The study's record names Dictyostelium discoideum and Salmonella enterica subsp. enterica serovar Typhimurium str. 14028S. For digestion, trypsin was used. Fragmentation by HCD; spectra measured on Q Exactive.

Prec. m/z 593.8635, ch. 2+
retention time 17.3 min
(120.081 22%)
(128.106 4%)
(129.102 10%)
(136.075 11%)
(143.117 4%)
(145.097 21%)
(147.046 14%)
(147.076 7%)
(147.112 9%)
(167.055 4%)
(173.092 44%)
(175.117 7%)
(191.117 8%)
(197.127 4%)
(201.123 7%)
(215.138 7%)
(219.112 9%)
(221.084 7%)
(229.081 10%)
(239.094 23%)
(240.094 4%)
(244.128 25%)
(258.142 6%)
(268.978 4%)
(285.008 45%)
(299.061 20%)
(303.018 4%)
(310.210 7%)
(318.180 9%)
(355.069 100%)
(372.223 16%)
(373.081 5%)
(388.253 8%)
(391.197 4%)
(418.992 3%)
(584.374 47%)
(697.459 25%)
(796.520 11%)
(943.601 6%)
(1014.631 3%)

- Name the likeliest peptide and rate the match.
  1. TAAFVIPVLQK	0.99

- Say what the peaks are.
  147.11 y1, 388.25 y3, 584.37 y5, 697.46 y6, 796.52 y7, 943.60 y8, 1014.63 y9, 173.09 b2, 244.13 b3, 391.20 b4, 129.10 y1-H2O, 258.14 y2-NH3, 145.10 a2, 310.21 int(VIP), 318.18 int(AFV), 120.08 imm F

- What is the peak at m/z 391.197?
  Ion: b4. m/z: 391.197. Corresponds to the first 4 residues (TAAF), charge 1+.

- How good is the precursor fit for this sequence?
  The error is +0.3 ppm relative to the theoretical m/z of 593.8633.

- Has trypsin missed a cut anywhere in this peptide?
  No missed cleavages.